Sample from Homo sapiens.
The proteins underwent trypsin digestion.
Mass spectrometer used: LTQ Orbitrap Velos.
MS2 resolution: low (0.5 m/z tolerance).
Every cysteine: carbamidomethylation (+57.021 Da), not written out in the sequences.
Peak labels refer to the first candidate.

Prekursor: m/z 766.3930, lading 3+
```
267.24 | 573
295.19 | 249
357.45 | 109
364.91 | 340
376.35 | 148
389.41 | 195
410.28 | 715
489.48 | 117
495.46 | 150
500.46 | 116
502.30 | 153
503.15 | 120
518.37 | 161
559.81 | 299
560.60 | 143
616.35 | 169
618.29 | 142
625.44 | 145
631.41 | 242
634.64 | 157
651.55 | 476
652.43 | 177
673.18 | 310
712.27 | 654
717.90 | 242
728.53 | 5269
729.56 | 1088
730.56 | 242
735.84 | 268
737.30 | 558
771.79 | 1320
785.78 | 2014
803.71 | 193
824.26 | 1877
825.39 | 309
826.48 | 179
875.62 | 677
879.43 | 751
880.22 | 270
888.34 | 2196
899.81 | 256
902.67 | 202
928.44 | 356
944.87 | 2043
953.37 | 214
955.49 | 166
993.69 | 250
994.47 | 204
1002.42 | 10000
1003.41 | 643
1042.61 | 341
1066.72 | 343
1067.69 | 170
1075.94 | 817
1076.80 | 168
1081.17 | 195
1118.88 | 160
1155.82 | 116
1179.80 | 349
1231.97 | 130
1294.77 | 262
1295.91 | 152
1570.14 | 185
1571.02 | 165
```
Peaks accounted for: -
Ranking: no confident match
Measured neutral mass: 2296.157 Da